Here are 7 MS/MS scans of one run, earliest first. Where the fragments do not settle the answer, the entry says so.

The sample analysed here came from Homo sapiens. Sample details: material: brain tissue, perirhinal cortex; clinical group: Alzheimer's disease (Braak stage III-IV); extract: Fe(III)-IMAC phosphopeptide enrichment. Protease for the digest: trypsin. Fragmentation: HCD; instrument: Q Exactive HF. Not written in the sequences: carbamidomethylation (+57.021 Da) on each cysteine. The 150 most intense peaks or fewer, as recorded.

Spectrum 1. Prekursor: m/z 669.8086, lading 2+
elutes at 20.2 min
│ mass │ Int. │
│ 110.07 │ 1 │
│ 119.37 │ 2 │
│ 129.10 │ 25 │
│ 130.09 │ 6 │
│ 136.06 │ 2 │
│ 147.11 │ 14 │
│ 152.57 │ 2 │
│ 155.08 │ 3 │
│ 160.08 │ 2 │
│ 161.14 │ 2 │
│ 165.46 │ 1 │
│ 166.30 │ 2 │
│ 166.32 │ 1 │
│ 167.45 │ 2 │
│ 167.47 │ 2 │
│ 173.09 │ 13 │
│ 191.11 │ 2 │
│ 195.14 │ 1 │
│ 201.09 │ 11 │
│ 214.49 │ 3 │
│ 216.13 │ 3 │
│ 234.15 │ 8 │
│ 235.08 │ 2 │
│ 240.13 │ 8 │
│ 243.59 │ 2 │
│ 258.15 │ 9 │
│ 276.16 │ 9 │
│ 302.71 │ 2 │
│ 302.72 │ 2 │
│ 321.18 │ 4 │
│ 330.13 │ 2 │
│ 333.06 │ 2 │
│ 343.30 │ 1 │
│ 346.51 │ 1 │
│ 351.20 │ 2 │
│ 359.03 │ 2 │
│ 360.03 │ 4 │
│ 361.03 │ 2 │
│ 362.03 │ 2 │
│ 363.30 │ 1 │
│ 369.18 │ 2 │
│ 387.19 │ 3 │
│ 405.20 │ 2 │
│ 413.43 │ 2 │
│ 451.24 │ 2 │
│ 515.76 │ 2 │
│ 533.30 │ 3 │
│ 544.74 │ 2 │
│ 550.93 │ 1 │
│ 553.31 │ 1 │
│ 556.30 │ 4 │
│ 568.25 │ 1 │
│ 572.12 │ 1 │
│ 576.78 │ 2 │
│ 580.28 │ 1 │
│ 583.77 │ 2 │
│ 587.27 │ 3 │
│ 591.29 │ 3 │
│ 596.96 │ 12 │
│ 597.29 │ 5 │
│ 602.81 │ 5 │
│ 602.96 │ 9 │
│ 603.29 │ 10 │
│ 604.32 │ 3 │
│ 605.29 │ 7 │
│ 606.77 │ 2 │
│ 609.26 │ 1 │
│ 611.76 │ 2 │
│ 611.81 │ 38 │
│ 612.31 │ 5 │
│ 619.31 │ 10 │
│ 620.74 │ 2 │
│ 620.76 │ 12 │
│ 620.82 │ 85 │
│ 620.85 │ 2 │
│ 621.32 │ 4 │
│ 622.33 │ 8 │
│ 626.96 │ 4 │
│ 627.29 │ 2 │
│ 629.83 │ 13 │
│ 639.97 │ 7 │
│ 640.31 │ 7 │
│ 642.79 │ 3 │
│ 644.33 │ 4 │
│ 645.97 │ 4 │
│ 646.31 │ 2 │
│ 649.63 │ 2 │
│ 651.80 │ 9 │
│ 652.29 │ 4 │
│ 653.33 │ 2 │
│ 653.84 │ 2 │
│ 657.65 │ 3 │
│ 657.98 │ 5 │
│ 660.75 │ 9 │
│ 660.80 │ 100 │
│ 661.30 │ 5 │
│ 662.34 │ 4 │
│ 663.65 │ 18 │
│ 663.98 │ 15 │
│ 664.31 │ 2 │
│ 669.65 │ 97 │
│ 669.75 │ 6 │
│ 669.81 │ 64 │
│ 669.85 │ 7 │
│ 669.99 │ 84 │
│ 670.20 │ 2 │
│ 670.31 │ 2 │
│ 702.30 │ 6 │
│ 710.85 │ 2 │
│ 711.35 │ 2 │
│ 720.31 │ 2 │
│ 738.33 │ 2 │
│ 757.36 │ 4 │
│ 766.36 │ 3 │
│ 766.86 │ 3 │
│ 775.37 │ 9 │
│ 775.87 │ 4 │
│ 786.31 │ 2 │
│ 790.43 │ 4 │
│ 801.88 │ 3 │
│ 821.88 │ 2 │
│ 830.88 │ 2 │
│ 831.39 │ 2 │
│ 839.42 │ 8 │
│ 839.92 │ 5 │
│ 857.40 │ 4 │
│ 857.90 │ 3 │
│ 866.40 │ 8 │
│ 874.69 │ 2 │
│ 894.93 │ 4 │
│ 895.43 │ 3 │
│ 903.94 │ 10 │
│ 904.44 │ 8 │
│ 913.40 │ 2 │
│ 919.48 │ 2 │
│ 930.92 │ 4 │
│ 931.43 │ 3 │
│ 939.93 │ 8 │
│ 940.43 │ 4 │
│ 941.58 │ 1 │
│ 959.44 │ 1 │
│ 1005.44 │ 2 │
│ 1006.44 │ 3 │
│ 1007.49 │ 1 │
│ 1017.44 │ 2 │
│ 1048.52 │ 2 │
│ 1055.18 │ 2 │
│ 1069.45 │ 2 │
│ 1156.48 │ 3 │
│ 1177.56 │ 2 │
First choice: EGPLRS(+79.97)PNSSSK
Confidence: 0.99
Could also be: none in contention
Explained peaks:
660.80	precursor-H2O++
620.82	precursor-H3PO4++
669.81	precursor++
129.10	y1-H2O+
147.11	y1+
619.31	y6+
234.15	y2+
622.33	b6-H3PO4+
605.29	y11++
130.09	y1-NH3+
702.30	b6-H2O+
556.30	y11-H3PO4++
321.18	y3+
621.32	precursor-H3PO4++ iso1
216.13	y2-H2O+
786.31	y7+
576.78	y10++
913.40	b8-H2O+
720.31	b6+
553.31	b5+
1007.49	b10-H3PO4+

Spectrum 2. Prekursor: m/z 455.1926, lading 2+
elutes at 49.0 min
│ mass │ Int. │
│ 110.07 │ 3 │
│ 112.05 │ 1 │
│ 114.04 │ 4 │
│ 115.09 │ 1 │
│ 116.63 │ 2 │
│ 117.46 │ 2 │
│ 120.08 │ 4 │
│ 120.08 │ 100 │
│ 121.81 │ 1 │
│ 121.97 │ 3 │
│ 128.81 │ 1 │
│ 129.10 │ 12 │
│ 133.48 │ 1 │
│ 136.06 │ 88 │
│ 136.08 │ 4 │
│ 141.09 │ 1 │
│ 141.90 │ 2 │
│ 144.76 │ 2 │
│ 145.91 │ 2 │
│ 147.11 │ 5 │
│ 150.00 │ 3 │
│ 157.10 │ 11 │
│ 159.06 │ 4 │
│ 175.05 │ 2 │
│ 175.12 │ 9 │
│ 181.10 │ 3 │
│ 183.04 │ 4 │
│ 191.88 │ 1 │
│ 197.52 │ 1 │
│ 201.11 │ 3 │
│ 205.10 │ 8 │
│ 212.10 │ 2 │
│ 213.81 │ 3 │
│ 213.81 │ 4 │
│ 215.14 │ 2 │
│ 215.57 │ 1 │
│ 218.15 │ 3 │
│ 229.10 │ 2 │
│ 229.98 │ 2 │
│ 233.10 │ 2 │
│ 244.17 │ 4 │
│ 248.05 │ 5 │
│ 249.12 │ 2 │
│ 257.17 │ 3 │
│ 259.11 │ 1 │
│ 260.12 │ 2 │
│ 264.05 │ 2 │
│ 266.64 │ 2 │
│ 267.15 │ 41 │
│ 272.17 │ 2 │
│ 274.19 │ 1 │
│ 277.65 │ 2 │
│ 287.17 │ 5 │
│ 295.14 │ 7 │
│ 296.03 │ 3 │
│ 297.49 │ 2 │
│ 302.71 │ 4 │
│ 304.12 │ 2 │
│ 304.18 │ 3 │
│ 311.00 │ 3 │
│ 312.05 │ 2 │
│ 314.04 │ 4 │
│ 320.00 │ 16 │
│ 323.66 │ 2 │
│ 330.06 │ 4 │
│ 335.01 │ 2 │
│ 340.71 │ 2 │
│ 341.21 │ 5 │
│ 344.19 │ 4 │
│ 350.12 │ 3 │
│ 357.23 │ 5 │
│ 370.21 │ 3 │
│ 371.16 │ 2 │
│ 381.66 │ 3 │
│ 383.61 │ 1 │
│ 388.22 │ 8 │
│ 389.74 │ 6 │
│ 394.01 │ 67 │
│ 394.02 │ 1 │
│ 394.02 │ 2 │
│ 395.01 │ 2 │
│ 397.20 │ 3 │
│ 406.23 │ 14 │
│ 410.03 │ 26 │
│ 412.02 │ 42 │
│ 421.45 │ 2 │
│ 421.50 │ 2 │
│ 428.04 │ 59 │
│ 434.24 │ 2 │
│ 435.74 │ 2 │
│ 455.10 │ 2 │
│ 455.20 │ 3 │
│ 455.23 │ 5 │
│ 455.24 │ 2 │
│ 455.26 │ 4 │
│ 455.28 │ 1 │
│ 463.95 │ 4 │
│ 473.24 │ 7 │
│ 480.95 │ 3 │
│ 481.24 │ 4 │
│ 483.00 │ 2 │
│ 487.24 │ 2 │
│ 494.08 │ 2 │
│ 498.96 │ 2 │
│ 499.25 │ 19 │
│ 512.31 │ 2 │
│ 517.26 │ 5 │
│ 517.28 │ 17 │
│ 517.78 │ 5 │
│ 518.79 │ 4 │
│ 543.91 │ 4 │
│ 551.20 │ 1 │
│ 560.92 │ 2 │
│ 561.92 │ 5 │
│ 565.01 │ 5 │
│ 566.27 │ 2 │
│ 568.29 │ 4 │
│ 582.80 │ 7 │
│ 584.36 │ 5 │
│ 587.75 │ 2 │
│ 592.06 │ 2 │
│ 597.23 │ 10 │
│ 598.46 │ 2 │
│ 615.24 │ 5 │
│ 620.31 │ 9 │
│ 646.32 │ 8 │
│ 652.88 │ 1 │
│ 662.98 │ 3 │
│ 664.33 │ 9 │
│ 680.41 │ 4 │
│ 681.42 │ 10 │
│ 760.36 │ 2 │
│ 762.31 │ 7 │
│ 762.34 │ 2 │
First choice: FFETS(+79.97)AK
Confidence: 0.90
Could also be: FFET(+79.97)SAK (0.05)
Same sequence; the site is what is uncertain.
Explained peaks for the first candidate:
120.08	immonium F
267.15	a2+
129.10	y1-H2O+
597.23	y5-H2O+
664.33	y6-H3PO4+
388.22	y4-H3PO4+
295.14	b2+
762.31	y6+
517.26	y5-H3PO4+
147.11	y1+
287.17	y3-H3PO4+
615.24	y5+
218.15	y2+
381.66	y6++

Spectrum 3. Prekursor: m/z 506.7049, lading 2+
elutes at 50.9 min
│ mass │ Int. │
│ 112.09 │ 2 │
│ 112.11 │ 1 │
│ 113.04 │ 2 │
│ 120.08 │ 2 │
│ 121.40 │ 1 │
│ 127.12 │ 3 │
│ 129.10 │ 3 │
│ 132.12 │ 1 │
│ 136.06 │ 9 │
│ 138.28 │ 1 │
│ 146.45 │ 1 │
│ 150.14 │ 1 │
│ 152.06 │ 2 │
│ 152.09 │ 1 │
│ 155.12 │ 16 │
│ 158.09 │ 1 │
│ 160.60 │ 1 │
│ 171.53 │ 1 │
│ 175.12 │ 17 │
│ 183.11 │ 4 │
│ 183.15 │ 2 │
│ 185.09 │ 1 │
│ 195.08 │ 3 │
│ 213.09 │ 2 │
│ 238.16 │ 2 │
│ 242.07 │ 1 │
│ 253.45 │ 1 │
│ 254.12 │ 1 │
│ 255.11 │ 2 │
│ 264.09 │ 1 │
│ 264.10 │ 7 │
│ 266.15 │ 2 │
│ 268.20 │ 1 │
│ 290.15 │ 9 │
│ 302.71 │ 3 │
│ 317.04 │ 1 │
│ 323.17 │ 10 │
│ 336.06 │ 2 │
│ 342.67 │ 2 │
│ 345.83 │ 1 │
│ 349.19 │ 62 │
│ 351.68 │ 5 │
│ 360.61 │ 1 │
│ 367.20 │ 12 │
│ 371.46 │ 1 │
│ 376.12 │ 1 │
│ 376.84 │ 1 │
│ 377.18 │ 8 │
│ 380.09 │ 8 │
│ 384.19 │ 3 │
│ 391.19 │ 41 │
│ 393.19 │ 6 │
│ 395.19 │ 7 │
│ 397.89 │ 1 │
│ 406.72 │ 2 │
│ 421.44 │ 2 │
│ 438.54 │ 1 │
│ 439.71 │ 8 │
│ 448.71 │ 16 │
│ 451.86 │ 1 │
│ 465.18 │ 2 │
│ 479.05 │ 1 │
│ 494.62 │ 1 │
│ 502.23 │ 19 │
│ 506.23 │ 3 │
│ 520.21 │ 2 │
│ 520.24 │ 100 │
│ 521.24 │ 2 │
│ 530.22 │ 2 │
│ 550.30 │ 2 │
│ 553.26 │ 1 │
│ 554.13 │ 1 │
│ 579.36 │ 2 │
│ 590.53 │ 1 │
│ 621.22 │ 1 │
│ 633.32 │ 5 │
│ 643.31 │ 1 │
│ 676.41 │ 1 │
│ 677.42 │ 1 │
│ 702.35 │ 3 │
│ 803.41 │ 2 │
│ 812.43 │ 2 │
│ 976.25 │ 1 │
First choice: (-17.03)-QTS(+79.97)IETDR
Confidence: 0.98
Could also be: none in contention
Explained peaks:
520.24	y4+
391.19	y3+
502.23	y4-H2O+
175.12	y1+
290.15	y2+
380.09	b3+
395.19	b4-H3PO4+
633.32	y5+
351.68	y6-H3PO4++
195.08	b2-H2O+
702.35	y6-H3PO4+
521.24	y4+ iso1
213.09	b2+
112.09	immonium R-NH3
158.09	y1-NH3+
185.09	a2+

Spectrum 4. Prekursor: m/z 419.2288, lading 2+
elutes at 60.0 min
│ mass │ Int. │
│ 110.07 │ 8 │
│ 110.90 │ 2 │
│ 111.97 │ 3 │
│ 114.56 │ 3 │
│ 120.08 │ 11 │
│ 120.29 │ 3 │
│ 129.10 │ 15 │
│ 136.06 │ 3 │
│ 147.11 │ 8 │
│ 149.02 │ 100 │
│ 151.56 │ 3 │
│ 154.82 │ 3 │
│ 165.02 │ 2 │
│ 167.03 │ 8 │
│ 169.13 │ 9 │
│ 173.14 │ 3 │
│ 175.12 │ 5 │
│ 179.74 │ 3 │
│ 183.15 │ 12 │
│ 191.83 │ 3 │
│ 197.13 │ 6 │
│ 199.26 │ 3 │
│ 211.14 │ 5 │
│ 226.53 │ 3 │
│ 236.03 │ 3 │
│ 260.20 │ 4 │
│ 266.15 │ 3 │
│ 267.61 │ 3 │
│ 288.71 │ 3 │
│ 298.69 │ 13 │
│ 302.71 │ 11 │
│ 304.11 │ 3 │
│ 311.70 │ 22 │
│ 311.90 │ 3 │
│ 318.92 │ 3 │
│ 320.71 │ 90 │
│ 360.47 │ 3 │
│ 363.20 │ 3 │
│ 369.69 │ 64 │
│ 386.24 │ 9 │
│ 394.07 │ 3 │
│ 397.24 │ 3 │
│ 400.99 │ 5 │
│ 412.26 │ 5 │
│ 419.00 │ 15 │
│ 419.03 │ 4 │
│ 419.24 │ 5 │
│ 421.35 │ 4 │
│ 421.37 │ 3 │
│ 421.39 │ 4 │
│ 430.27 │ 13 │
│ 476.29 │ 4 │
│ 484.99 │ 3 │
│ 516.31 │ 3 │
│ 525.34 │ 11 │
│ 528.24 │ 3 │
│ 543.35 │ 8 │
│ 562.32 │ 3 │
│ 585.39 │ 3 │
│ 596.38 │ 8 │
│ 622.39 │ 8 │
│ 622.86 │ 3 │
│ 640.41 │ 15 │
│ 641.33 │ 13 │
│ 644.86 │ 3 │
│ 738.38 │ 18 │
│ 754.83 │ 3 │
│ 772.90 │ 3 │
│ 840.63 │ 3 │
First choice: VPLTS(+79.97)LK
Confidence: 0.60
Could also be: VPLT(+79.97)SLK (0.35)
Same sequence; the site is what is uncertain.
Explained peaks for the first candidate:
320.71	y6-H3PO4++
369.69	y6++
738.38	y6+
640.41	y6-H3PO4+
129.10	y1-H2O+
641.33	y5+
430.27	y4-H3PO4+
183.15	internal PL-CO
169.13	a2+
147.11	y1+
543.35	y5-H3PO4+
197.13	b2+
211.14	internal PL
260.20	y2+
528.24	y4+

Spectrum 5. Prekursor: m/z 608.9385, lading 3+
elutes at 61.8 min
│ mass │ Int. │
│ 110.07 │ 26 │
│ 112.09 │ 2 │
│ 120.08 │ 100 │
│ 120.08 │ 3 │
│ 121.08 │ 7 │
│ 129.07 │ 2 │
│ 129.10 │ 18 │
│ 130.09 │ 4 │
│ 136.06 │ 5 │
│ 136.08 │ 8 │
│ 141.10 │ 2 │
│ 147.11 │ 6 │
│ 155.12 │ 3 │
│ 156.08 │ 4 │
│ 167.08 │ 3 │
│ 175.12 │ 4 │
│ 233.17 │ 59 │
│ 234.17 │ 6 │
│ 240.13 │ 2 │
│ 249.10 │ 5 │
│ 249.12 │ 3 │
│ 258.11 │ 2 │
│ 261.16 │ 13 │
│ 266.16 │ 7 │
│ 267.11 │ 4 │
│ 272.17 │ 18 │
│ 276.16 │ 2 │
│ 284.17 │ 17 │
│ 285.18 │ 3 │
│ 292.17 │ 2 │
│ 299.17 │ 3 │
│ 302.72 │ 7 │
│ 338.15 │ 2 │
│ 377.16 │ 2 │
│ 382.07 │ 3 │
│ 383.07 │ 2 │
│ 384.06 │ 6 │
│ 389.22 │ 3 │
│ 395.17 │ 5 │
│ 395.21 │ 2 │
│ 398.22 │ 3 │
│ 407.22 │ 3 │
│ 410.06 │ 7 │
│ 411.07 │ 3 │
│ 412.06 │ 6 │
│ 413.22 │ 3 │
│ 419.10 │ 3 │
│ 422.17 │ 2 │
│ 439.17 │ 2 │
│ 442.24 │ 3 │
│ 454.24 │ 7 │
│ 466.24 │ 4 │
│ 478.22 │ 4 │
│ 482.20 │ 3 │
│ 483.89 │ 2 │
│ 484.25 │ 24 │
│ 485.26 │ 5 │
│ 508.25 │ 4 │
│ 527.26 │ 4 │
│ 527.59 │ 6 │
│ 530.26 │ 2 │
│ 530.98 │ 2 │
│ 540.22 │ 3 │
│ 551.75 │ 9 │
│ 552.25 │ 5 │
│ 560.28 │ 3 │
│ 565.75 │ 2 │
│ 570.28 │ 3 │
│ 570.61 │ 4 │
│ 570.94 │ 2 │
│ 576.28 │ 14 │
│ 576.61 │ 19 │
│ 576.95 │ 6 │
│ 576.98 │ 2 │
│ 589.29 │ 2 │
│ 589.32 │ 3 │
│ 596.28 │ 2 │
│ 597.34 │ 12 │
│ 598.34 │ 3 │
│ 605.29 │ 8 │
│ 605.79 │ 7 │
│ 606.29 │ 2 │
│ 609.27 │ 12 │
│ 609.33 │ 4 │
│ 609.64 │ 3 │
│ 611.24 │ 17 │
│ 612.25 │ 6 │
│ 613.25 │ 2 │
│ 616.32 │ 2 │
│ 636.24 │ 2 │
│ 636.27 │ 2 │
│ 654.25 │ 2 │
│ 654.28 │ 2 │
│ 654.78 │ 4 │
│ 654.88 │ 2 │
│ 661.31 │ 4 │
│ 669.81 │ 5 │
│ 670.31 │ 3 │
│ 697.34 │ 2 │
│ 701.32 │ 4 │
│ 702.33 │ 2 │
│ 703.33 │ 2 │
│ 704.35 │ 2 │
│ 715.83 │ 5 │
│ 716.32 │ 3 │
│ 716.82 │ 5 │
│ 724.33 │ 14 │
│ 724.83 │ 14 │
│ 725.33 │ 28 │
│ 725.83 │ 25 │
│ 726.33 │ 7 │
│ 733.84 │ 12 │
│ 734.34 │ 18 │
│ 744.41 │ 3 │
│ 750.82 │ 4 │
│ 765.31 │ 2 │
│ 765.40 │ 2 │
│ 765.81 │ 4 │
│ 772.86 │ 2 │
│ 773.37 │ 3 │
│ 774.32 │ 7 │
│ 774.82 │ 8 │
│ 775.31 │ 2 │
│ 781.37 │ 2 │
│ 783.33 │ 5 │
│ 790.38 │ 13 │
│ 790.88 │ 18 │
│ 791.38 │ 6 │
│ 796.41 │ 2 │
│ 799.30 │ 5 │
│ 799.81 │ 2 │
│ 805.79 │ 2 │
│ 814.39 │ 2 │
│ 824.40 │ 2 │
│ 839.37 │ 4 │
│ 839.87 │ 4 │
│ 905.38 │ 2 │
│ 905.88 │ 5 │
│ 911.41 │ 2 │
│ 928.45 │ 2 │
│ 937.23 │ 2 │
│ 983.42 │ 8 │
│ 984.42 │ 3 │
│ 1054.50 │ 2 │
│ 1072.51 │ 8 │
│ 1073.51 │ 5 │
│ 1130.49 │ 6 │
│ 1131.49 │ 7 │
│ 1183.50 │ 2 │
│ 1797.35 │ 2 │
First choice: FLQEHGSDS(+79.97)FLAEHK
Confidence: 0.85
Could also be: FLQEHGS(+79.97)DSFLAEHK (0.10)
Same sequence; the site is what is uncertain.
Explained peaks for the first candidate:
120.08	immonium F
233.17	a2+
110.07	immonium H
484.25	y4+
576.61	precursor-H3PO4+++ iso1
129.10	y1-H2O+
790.88	y14-H3PO4++ iso1
734.34	y13-H3PO4++ iso1
284.17	y2+
576.28	precursor-H3PO4+++
790.38	y14-H3PO4++
261.16	b2+
597.34	y5+
733.84	y13-H3PO4++
605.29	y11-H3PO4++
774.82	y13-NH3++ iso1
1072.51	y10-H3PO4+
983.42	b9-H3PO4+
121.08	immonium F iso1
774.32	y13-NH3++
605.79	y11-H3PO4++ iso1
1131.49	b10-H3PO4+ iso1
266.16	y2-H2O+
147.11	y1+
791.38	y14-H3PO4++ iso2
576.95	precursor-H3PO4+++ iso2
234.17	a2+ iso1
1130.49	b10-H3PO4+
669.81	y12-H3PO4++
395.17	internal QEH
1073.51	y10-H3PO4+ iso1
485.26	y4+ iso1
249.10	internal EH-H2O
130.09	y1-NH3+
839.87	y14++ iso1
839.37	y14++
267.11	internal EH
466.24	y4-H2O+
508.25	y9-H3PO4++
744.41	y6+
413.22	y3+
670.31	y12-H3PO4++ iso1
984.42	b9-H3PO4+ iso1
389.22	b3+
407.22	y7-H3PO4++
285.18	y2+ iso1
598.34	y5+ iso1
299.17	y5++
565.75	b10-H3PO4++
258.11	internal QE
654.28	y11++
395.21	y3-H2O+
338.15	internal AEH
377.16	internal QEH-H2O
775.31	y13-NH3++ iso2
606.29	y11-H3PO4++ iso2
928.45	y8-H3PO4+
911.41	y7+

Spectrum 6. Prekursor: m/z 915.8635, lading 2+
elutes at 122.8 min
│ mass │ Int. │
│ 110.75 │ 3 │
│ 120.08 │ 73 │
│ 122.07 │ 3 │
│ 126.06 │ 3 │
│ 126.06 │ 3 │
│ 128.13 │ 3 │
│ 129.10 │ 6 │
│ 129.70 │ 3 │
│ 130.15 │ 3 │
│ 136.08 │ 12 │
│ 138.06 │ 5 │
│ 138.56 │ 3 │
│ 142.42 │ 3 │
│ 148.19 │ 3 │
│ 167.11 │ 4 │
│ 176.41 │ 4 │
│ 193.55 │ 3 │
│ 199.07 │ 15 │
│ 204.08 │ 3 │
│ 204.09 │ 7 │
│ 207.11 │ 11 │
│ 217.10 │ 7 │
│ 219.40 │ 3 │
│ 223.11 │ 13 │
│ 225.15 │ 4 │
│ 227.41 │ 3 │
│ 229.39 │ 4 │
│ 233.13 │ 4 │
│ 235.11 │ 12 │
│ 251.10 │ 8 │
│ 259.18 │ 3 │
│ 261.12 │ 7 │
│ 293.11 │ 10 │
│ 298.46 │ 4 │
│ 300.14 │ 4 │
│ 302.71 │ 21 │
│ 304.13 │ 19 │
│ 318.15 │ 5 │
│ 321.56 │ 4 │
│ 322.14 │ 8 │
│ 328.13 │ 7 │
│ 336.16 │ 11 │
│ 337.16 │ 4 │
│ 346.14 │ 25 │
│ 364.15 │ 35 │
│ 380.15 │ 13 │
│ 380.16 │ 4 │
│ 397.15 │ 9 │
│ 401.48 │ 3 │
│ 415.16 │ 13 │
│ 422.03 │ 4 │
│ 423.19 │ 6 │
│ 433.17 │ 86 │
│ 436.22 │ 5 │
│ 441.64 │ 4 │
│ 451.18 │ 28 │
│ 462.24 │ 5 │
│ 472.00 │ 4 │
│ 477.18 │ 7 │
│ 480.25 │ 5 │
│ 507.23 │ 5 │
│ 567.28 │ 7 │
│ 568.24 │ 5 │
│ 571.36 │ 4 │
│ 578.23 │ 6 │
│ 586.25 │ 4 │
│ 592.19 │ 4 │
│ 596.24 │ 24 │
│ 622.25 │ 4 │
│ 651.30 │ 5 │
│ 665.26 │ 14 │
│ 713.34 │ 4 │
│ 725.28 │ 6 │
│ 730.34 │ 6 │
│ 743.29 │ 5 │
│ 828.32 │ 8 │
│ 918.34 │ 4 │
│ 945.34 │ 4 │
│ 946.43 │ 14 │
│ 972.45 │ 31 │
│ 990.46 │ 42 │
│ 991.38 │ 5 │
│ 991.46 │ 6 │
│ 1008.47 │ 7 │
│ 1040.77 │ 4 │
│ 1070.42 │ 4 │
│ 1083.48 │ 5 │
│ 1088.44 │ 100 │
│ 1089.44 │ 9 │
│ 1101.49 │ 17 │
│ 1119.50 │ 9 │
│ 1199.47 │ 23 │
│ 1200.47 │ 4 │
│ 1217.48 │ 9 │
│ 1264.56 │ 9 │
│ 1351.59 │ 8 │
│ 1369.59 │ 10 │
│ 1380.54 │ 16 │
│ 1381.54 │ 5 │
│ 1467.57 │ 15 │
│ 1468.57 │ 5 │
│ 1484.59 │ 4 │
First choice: (+42.01)-SSFSYEPYYSTS(+79.97)YK
Confidence: 0.95
Could also be: none in contention
Explained peaks:
1088.44	y8+
433.17	b4-H2O+
120.08	immonium F
990.46	y8-H3PO4+
364.15	b3+
451.18	b4+
346.14	b3-H2O+
596.24	b5-H2O+
1199.47	y9-H2O+
304.13	internal SFS-H2O
1380.54	y10+
1467.57	y11+
199.07	b2-H2O+
665.26	y5+
380.15	internal SYE
223.11	internal SY-CO
136.08	immonium Y
235.11	internal SF
207.11	internal SF-CO
336.16	a3+
1369.59	y11-H3PO4+
293.11	internal YE
1089.44	y8+ iso1
1119.50	y9-H3PO4+
1217.48	y9+
251.10	internal SY
828.32	y6+
322.14	internal SFS
567.28	y5-H3PO4+
477.18	y3+
217.10	internal SF-H2O
261.12	internal PY
129.10	y1-H2O+
991.46	y8-H3PO4+ iso1
725.28	b6-H2O+
578.23	y4+
423.19	a4+
730.34	y6-H3PO4+
480.25	y4-H3PO4+
743.29	b6+
1468.57	y11+ iso1
991.38	y7+
1381.54	y10+ iso1
1070.42	y8-H2O+
337.16	a3+ iso1
233.13	internal PY-CO
1200.47	y9-H2O+ iso1

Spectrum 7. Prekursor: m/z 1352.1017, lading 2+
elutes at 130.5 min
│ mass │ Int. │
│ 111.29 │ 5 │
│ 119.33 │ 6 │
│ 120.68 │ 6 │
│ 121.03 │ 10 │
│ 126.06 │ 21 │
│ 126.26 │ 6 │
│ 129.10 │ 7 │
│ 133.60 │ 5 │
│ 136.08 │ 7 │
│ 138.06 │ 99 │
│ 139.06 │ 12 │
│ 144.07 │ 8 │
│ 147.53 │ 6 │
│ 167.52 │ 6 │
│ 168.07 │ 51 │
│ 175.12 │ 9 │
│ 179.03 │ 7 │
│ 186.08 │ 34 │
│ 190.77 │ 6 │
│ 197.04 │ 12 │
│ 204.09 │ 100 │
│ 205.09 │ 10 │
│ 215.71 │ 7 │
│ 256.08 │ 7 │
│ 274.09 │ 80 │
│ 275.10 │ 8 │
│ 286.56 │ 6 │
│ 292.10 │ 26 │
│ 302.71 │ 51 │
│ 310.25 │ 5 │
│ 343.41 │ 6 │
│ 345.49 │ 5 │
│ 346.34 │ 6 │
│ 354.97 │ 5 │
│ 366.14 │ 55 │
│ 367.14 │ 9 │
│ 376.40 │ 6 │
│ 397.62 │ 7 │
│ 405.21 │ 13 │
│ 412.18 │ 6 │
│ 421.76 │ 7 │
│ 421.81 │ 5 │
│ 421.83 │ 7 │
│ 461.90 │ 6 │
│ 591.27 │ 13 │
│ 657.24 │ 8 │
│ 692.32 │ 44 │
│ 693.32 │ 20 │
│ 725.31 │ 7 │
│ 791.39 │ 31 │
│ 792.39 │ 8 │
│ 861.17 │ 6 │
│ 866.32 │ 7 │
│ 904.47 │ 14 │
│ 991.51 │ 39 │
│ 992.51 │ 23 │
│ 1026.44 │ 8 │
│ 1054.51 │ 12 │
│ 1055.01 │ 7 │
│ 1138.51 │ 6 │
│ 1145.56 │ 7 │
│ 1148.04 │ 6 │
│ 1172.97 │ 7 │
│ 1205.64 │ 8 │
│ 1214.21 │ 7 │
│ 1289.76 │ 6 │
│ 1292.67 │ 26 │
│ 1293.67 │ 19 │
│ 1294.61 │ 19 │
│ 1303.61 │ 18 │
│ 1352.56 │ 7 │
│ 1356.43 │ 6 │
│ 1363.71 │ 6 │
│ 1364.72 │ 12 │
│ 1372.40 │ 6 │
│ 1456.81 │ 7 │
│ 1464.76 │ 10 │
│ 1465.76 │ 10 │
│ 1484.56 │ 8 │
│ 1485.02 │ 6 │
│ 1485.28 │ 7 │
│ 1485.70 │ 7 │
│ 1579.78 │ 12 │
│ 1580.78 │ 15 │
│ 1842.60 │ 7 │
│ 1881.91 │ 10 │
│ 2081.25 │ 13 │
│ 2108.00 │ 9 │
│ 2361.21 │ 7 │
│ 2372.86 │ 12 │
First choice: DNSIS(+79.97)PESDVDTASTISLVTGETER
Confidence: 0.70
Could also be: DNS(+79.97)ISPESDVDTASTISLVTGETER (0.20)
Same sequence; the site is what is uncertain.
Explained peaks for the first candidate:
692.32	y6+
991.51	y9+
791.39	y7+
1292.67	y12+
992.51	y9+ iso1
693.32	y6+ iso1
1293.67	y12+ iso1
1580.78	y15+ iso1
904.47	y8+
591.27	y5+
405.21	y3+
1579.78	y15+
1464.76	y14+
1465.76	y14+ iso1
175.12	y1+
1205.64	y11+
1026.44	b10-H3PO4+
792.39	y7+ iso1
725.31	b7-H3PO4+
1363.71	y13+
412.18	b4-H2O+